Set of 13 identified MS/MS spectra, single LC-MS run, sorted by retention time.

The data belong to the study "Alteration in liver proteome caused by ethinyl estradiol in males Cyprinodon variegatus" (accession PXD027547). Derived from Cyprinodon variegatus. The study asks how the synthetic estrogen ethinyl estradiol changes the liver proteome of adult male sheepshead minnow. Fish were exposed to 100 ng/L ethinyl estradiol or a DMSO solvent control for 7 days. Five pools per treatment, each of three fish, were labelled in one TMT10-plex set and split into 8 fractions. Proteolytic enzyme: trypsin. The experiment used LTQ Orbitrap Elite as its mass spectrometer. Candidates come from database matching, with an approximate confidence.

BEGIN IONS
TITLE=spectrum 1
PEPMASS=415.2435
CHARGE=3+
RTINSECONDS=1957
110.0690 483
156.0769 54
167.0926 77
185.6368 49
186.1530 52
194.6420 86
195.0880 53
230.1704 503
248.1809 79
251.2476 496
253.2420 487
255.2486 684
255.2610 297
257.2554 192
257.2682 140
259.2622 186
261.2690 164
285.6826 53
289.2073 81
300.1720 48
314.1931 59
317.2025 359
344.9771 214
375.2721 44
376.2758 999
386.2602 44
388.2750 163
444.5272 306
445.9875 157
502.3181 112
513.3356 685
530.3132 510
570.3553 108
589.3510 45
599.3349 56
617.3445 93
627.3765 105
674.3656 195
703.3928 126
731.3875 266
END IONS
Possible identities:
- (+229.16)-SVNSGGHK(+229.16) (confident)
Modified residues: a TMT 6/10/11-plex tag on the N-terminus and a TMT 6/10/11-plex tag on K8 | Source protein: Non-selective voltage-gated ion channel VDAC3 (A0A3Q2EEF7)
Annotation: {"imm H": 110.0690, "internal GH-28": 167.0926, "internal GH": 195.0880, "intact tag": 230.1704, "y3^2": 285.6826, "a1": 289.2073, "y4^2": 314.1931, "b1": 317.2025, "y1": 376.2758, "a2": 388.2750, "a3": 502.3181, "y2": 513.3356, "b3": 530.3132, "y3": 570.3553, "a4": 589.3510, "b4-18": 599.3349, "b4": 617.3445, "y4": 627.3765, "b5": 674.3656, "a6": 703.3928, "b6": 731.3875}

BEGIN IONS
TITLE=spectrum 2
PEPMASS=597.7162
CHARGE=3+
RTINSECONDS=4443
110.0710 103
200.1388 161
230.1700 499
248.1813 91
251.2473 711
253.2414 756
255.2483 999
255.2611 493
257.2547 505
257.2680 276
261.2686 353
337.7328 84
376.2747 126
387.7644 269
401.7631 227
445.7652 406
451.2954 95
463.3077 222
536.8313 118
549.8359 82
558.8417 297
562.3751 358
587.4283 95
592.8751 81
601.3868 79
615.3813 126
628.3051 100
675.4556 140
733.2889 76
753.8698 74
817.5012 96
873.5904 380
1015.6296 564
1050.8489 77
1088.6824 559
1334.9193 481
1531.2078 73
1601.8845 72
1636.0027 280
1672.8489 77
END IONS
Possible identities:
- (+229.16)-K(+229.16)SQVNTIVSK(+229.16) (confident)
Modified residues: a TMT 6/10/11-plex tag on the N-terminus, a TMT 6/10/11-plex tag on K1 and a TMT 6/10/11-plex tag on K10 | Source protein: Zgc:110843 (A0A3Q2DCZ6)
Annotation: {"intact tag": 230.1700, "b2^2": 337.7328, "y1": 376.2747, "b3^2": 401.7631, "b4^2": 451.2954, "y2": 463.3077, "b6-18^2": 549.8359, "b6^2": 558.8417, "y3": 562.3751, "b1": 587.4283, "b7^2": 615.3813, "y4": 675.4556, "b5": 1015.6296}

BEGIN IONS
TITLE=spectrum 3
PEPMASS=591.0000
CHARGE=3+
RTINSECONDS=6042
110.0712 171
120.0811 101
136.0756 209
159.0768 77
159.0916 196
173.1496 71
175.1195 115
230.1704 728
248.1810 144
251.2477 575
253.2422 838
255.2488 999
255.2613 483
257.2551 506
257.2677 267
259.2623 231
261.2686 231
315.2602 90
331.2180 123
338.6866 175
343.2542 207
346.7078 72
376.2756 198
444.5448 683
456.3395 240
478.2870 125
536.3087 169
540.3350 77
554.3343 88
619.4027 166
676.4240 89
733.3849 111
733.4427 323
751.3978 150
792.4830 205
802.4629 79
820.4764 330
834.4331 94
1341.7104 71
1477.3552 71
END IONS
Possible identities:
- (+229.16)-IIYGGSVTGGTC(+57.02)K(+229.16) (confident)
Modified residues: a TMT 6/10/11-plex tag on the N-terminus, carbamidomethylation on C12 and a TMT 6/10/11-plex tag on K13 | Source protein: Triosephosphate isomerase (A0A3Q2DJX4)
Annotation: {"imm Y": 136.0756, "intact tag": 230.1704, "a1": 315.2602, "y4-18^2": 338.6866, "b1": 343.2542, "y1": 376.2756, "b2": 456.3395, "y2": 536.3087, "b3": 619.4027, "b4": 676.4240, "y5-18": 733.3849, "b5": 733.4427, "y5": 751.3978, "a6": 792.4830, "b6-18": 802.4629, "b6": 820.4764, "y6-18": 834.4331}

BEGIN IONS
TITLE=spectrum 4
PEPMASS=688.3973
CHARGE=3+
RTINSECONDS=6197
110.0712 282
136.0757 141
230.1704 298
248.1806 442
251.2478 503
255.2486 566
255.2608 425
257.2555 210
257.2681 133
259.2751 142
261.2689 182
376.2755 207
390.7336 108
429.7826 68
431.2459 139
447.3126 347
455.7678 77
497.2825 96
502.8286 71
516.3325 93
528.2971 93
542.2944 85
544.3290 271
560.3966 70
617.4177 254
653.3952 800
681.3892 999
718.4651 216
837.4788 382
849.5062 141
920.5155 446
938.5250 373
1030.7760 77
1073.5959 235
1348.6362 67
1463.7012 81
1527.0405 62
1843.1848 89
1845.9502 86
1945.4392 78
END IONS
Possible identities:
- (+229.16)-NSLHVGTYLMTGLAK(+229.16) (confident)
Modified residues: a TMT 6/10/11-plex tag on the N-terminus and a TMT 6/10/11-plex tag on K15
Annotation: {"imm H": 110.0712, "imm Y": 136.0757, "intact tag": 230.1704, "y1": 376.2755, "b5^2": 390.7336, "b2": 431.2459, "y2": 447.3126, "a3": 516.3325, "b8-18^2": 542.2944, "b3": 544.3290, "y3": 560.3966, "y4": 617.4177, "a4": 653.3952, "b4": 681.3892, "y5": 718.4651, "b6": 837.4788, "y6": 849.5062, "b7-18": 920.5155, "b7": 938.5250}

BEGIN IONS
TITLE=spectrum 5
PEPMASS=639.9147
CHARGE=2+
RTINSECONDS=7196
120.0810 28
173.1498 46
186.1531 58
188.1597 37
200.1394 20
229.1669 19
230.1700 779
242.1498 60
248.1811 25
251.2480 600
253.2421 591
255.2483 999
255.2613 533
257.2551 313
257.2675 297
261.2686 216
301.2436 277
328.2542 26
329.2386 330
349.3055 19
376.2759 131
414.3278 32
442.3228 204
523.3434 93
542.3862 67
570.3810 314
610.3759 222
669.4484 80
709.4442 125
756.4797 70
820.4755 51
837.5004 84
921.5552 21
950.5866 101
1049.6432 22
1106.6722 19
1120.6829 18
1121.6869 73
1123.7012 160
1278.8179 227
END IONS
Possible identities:
- (+229.16)-VLQVSFK(+229.16) (confident)
Modified residues: a TMT 6/10/11-plex tag on the N-terminus and a TMT 6/10/11-plex tag on K7
Annotation: {"imm F": 120.0810, "intact tag": 230.1700, "a1": 301.2436, "b1": 329.2386, "y1": 376.2759, "a2": 414.3278, "b2": 442.3228, "y2": 523.3434, "a3": 542.3862, "b3": 570.3810, "y3": 610.3759, "b4": 669.4484, "y4": 709.4442, "b5": 756.4797, "y5-17": 820.4755, "y5": 837.5004, "y6": 950.5866, "prec": 1278.8179}

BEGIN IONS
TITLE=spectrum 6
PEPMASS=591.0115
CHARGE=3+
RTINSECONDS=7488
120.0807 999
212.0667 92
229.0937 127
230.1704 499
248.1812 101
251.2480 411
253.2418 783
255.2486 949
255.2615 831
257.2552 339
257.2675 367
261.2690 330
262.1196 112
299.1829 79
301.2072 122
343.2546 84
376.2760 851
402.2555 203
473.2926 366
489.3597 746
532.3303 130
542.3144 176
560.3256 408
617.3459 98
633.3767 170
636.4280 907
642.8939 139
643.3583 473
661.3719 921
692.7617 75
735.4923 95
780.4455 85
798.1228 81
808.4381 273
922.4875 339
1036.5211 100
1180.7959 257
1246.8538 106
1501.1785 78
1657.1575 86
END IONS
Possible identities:
- (+229.16)-ATASTFNNVFIK(+229.16) (confident)
Modified residues: a TMT 6/10/11-plex tag on the N-terminus and a TMT 6/10/11-plex tag on K12 | Source protein: Arachidonate 15-lipoxygenase B-like (A0A3Q2GQK1)
Annotation: {"imm F": 120.0807, "internal NN": 229.0937, "intact tag": 230.1704, "internal FN": 262.1196, "b1": 301.2072, "y1": 376.2760, "b2": 402.2555, "b3": 473.2926, "y2": 489.3597, "a4": 532.3303, "b4-18": 542.3144, "b4": 560.3256, "a5": 633.3767, "y3": 636.4280, "b5-18": 643.3583, "b5": 661.3719, "y4": 735.4923, "a6": 780.4455, "b6": 808.4381, "b7": 922.4875, "b8": 1036.5211}

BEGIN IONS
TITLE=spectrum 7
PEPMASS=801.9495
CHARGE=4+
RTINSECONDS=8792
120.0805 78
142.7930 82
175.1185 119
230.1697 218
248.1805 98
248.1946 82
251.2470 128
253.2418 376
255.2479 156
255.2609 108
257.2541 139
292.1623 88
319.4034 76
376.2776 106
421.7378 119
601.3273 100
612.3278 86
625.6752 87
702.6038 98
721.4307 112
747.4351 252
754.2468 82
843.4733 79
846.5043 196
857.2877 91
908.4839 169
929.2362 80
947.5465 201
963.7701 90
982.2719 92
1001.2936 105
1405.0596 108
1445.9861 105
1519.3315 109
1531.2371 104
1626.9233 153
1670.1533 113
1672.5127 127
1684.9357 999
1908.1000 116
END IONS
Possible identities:
- (+229.16)-FSHIQELK(+229.16)GGEMVETLTVGSTTLIR (probable)
Modified residues: a TMT 6/10/11-plex tag on the N-terminus and a TMT 6/10/11-plex tag on K8 | Source protein: Fatty acid-binding protein, liver-type (A0A3Q2GN34)
Annotation: {"imm F": 120.0805, "y1": 175.1185, "intact tag": 230.1697, "b3-18^2": 292.1623, "b5^2": 421.7378, "b3": 601.3273, "b8^2": 721.4307, "y7": 747.4351, "y8": 846.5043, "b12^2": 908.4839, "y9": 947.5465, "b11": 1684.9357}

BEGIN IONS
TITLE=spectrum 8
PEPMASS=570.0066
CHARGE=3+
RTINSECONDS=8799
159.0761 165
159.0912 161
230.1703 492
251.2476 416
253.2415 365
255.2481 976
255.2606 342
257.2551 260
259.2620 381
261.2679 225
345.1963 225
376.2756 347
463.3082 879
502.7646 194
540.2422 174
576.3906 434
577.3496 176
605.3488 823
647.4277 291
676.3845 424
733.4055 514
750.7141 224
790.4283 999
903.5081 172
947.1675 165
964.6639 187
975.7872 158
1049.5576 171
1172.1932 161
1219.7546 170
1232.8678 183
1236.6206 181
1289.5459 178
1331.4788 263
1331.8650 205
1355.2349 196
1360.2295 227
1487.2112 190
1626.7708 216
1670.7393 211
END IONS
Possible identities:
- (+229.16)-DFLAGGISAAISK(+229.16) (confident)
Modified residues: a TMT 6/10/11-plex tag on the N-terminus and a TMT 6/10/11-plex tag on K13
Annotation: {"internal SA": 159.0761, "intact tag": 230.1703, "b1": 345.1963, "y1": 376.2756, "y2": 463.3082, "y3": 576.3906, "a3": 577.3496, "b3": 605.3488, "y4": 647.4277, "b4": 676.3845, "b5": 733.4055, "b6": 790.4283, "b7": 903.5081}

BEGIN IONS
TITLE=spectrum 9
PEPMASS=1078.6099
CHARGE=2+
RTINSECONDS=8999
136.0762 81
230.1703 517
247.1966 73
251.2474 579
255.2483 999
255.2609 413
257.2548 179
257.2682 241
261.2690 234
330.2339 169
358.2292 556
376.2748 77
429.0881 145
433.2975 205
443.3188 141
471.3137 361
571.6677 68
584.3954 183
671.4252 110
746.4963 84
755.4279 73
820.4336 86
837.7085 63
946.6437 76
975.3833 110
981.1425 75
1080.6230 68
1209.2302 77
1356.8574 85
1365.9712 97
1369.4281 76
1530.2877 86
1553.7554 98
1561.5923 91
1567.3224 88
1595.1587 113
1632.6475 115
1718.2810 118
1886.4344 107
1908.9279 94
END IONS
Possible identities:
- (+229.16)-QILSFGSGYGGNSLLGK(+229.16) (probable)
Modified residues: a TMT 6/10/11-plex tag on the N-terminus and a TMT 6/10/11-plex tag on K17 | Source protein: phosphoenolpyruvate carboxykinase (GTP) (A0A3Q2FEZ2)
Annotation: {"imm Y": 136.0762, "intact tag": 230.1703, "a1": 330.2339, "b1": 358.2292, "y1": 376.2748, "y2": 433.2975, "a2": 443.3188, "b2": 471.3137, "b3": 584.3954, "b4": 671.4252, "y5": 746.4963}

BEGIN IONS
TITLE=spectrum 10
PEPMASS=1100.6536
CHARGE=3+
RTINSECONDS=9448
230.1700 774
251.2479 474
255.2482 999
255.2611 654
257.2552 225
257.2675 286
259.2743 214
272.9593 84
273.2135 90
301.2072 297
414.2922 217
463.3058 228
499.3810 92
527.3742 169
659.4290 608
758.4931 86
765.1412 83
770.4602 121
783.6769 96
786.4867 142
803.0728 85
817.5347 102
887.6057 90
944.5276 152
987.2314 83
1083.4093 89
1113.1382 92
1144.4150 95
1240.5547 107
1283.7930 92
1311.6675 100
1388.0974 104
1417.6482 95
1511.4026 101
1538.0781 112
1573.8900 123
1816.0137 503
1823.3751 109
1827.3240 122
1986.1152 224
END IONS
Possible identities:
- (+229.16)-ALISTAASSQK(+229.16)PSDAVLTSLLQPVSK(+229.16) (probable)
Modified residues: a TMT 6/10/11-plex tag on the N-terminus, a TMT 6/10/11-plex tag on K11 and a TMT 6/10/11-plex tag on K26 | Source protein: Adenylyl cyclase-associated protein (A0A3Q2D8C3)
Annotation: {"intact tag": 230.1700, "a1": 273.2135, "b1": 301.2072, "b2": 414.2922, "y2": 463.3058, "a3": 499.3810, "b3": 527.3742, "y4": 659.4290, "a6": 758.4931, "y5-17": 770.4602, "b6": 786.4867, "b14": 1816.0137, "b16": 1986.1152}

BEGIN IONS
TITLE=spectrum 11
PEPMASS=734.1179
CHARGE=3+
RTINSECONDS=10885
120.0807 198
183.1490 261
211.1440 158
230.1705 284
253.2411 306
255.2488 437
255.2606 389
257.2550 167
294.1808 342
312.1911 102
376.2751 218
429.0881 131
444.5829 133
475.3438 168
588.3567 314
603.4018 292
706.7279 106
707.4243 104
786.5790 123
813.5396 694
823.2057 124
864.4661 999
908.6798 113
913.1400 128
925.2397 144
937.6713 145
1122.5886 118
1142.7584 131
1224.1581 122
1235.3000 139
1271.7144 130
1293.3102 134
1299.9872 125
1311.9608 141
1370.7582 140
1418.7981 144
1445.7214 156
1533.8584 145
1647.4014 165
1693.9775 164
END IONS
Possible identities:
- (+229.16)-GSLTFEPLTLVPIQVK(+229.16) (probable)
Modified residues: a TMT 6/10/11-plex tag on the N-terminus and a TMT 6/10/11-plex tag on K16
Annotation: {"imm F": 120.0807, "intact tag": 230.1705, "internal PLT-18": 294.1808, "internal PLT": 312.1911, "y1": 376.2751, "y2": 475.3438, "b4": 588.3567, "y3": 603.4018, "y5": 813.5396, "b6": 864.4661}

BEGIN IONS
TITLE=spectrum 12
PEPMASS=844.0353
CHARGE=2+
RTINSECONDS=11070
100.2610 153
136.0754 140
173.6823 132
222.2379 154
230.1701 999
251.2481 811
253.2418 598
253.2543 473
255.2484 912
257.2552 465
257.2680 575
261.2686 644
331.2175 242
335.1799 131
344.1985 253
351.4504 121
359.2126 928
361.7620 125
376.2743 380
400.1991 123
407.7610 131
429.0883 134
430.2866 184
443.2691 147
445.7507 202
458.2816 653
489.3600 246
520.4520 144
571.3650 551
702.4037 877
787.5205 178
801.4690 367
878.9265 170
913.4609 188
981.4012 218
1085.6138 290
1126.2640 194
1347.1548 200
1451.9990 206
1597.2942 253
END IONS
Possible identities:
- (+229.16)-EVLMVVGQLLK(+229.16) (confident)
Modified residues: a TMT 6/10/11-plex tag on the N-terminus and a TMT 6/10/11-plex tag on K11 | Source protein: Prosaposin (A0A3Q2CDA2)
Annotation: {"intact tag": 230.1701, "a1": 331.2175, "internal VLM": 344.1985, "b1": 359.2126, "y1": 376.2743, "a2": 430.2866, "internal VLMV": 443.2691, "b2": 458.2816, "y2": 489.3600, "b3": 571.3650, "b4": 702.4037, "y5": 787.5205, "b5": 801.4690, "b8": 1085.6138}

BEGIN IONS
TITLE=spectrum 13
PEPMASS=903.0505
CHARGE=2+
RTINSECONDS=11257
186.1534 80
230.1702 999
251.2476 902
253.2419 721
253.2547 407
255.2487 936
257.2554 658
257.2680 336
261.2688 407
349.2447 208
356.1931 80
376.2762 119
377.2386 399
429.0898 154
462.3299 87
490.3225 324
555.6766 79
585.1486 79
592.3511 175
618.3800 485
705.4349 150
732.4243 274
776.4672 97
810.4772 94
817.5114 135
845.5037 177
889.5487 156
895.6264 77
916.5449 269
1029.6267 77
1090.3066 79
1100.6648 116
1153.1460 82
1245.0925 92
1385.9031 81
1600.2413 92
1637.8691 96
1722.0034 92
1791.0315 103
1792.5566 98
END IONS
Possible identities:
- (+229.16)-FLQNLALALSEK(+229.16) (confident)
Modified residues: a TMT 6/10/11-plex tag on the N-terminus and a TMT 6/10/11-plex tag on K12 | Source protein: Hemoglobin subunit alpha-A (A0A3Q2D3G2)
Annotation: {"intact tag": 230.1702, "a1": 349.2447, "internal LQN": 356.1931, "y1": 376.2762, "b1": 377.2386, "a2": 462.3299, "b2": 490.3225, "y3": 592.3511, "b3": 618.3800, "y4": 705.4349, "b4": 732.4243, "y5": 776.4672, "a5": 817.5114, "b5": 845.5037, "y6": 889.5487, "b6": 916.5449, "b7": 1029.6267, "b8": 1100.6648}